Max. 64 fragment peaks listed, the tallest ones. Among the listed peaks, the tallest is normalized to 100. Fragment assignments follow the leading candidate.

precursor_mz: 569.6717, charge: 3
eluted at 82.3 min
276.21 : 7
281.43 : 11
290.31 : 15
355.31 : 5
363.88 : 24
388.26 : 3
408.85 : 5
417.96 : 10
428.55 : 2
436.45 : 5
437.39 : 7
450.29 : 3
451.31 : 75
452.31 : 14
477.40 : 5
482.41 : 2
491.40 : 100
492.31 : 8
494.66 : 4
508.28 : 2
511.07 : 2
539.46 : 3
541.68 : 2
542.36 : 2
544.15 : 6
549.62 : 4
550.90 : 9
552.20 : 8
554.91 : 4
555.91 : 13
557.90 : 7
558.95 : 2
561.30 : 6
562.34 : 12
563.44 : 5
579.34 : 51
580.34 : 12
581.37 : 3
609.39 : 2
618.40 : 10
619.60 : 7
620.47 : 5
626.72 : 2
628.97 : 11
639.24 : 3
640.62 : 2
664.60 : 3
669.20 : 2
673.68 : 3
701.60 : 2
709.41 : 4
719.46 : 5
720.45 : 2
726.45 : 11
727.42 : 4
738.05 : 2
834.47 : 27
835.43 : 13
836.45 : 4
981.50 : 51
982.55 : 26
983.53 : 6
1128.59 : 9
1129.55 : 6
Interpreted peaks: y1 +K(+304.21) at 451.31; y2 +Q at 579.34; y2++ at 290.31; y3 +F at 726.45; y3++ at 363.88; y4++ +F at 437.39; y5++ +D at 494.66; b3 +(+304.21)-LTV at 618.40; b4 +T at 719.46; b5 +D at 834.47; b5++ at 417.96; b6 +F at 981.50; b7 +F at 1128.59; b8++ +Q at 628.97; y2-H2O at 561.30; y2-NH3 at 562.34; y3-NH3 at 709.41; b7-H2O++ at 555.91; b6++ or a2 at 491.40; y1 M+1 at 452.31; y2-NH3 M+1 at 563.44; y2 M+1 at 580.34; b4 M+1 at 720.45; y3 M+1 at 727.42; b5 M+1 at 835.43; b6 M+1 at 982.55; b7 M+1 at 1129.55
Sequences that fit:
#1 (+304.21)-LTVTDFFQK(+304.21) (confidence 0.99)
Formula: C68[13C]14H129N13[15N]4O21
Calculated mass: 1705.9900 Da
Share of listed intensity explained: 78%
Bond coverage: 6 of 8
From protein: Rhophilin-2 (RHPN2, Q8IUC4)
Residues: 490-498
Organism: Homo sapiens
Observed mass: 1705.993 Da
Stretches of unproven order: L1-V3

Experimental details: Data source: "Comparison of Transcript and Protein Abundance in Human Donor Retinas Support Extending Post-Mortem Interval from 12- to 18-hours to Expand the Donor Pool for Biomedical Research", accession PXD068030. The sample comes from Homo sapiens. Experimental condition: material: retina (macular punch inferior to fovea); mixed in multiplex: post-mortem interval 12 h and 18 h, 7 donors; fraction: high pH fraction 35% acetonitrile. The sample was digested using trypsin. Acquired on Orbitrap Eclipse with CID. Fragments were measured at unit resolution, so match them within 0.5 m/z.